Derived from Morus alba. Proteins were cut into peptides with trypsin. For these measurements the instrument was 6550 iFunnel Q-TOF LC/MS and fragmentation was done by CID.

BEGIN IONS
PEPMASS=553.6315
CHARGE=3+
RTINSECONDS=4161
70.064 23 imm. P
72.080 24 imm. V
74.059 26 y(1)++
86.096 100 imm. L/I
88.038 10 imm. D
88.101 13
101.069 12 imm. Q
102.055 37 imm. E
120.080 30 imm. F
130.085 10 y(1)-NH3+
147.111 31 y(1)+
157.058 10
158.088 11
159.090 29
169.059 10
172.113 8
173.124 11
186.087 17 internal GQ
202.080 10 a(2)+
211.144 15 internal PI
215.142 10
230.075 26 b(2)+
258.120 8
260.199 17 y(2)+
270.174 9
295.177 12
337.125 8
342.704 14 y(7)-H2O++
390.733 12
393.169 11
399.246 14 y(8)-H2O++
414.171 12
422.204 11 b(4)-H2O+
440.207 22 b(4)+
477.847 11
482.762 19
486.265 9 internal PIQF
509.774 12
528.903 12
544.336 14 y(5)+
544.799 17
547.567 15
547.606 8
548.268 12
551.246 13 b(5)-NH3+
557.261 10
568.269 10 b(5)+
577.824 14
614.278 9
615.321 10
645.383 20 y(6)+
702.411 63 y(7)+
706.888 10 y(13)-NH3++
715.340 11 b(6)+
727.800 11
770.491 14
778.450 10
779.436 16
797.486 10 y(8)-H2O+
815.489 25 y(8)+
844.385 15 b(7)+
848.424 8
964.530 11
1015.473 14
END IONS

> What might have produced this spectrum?
NDPIQFELGTGQVIK
Probability correct: 0.99